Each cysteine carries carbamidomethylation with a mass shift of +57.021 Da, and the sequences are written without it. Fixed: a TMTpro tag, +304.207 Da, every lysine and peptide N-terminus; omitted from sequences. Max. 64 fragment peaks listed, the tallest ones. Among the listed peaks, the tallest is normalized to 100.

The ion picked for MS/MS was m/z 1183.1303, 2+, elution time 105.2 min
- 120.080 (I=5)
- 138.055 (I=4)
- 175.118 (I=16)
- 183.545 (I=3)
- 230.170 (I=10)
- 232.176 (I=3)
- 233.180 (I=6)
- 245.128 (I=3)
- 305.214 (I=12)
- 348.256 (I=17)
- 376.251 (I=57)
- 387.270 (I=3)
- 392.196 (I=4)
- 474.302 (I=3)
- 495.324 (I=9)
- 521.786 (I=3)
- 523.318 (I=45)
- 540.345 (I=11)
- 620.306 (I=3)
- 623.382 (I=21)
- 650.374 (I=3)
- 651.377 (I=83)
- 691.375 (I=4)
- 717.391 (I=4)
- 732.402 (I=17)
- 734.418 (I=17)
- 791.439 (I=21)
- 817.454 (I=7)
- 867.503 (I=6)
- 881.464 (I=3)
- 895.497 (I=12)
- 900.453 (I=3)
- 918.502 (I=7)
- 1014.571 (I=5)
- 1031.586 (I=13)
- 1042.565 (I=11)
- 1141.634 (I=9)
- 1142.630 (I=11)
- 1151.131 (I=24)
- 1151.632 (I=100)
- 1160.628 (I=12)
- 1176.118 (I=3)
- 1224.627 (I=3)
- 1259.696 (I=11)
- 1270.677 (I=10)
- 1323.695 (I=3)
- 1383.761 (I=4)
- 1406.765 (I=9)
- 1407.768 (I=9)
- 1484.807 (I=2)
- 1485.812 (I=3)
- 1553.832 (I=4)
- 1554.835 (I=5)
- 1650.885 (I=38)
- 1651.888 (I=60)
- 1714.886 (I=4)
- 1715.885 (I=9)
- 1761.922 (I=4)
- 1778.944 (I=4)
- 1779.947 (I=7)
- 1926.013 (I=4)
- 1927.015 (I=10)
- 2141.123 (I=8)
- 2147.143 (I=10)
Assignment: AFQPFFVELTM(ox)PYSVIR
Match confidence: very high, 99%
Modified residues: oxidation on M11; Error: -2.2 ppm; Intensity explained: 72%; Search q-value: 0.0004; Order not shown by the fragments: P4-F5, P12-Y13, V15-I16
Fragment assignments:
120.08,F immonium
175.12,y1
245.13,internal PF
305.21,tag ion
348.26,a1
376.25,b1
387.27,y3
392.20,internal PFF
474.30,y4
495.32,a2
523.32,b2
620.31,internal PFFVE
623.38,a3
651.38,b3
717.39,y6-NH3
734.42,y6
817.45,y7-CH4SO
867.50,a5
895.50,b5
918.50,y8-CH4SO
1014.57,a6
1031.59,y9-CH4SO
1042.57,b6
1141.63,b7
1142.63,b7 13C
1151.13,prec-CH4SO(2+)
1160.63,y10-CH4SO
1224.63,y10
1259.70,y11-CH4SO
1270.68,b8
1323.70,y11
1383.76,b9
1406.77,y12-CH4SO
1407.77,y12-CH4SO 13C
1484.81,b10
1485.81,b10 13C
1553.83,y13-CH4SO
1554.84,y13-CH4SO 13C
1650.89,y14-CH4SO
1651.89,y14-CH4SO 13C
1714.89,y14
1778.94,y15-CH4SO
1779.95,y15-CH4SO 13C
1926.01,y16-CH4SO

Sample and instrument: The sample comes from Homo sapiens. The proteins were cleaved with trypsin. Tandem mass spectra were obtained on Orbitrap Exploris 480 by means of HCD fragmentation.